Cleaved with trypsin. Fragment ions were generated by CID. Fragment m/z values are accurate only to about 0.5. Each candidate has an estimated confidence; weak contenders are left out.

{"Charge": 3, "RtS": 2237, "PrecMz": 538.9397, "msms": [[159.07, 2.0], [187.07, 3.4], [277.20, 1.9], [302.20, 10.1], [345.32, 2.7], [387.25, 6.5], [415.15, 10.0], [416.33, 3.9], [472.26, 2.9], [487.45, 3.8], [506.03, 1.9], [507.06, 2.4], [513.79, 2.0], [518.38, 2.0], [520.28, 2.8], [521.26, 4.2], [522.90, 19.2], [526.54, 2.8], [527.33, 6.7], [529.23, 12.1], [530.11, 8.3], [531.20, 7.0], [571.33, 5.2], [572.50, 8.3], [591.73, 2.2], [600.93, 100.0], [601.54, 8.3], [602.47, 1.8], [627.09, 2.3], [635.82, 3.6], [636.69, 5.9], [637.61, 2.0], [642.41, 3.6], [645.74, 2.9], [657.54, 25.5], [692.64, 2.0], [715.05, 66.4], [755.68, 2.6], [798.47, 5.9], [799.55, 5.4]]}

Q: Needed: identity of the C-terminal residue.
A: Arginine (R)

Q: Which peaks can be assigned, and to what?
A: 187.07: b2, 302.20: b3, 345.32: y3, 415.15: b4, 472.26: b5, 487.45: y9^2, 522.90: y10^2, 571.33: b6, 572.50: y11^2, 600.93: y12^2, 635.82: b13^2, 657.54: y13^2, 715.05: y14^2

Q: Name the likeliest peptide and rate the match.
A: DADIGVAEANKDAGIR (confidence 99%)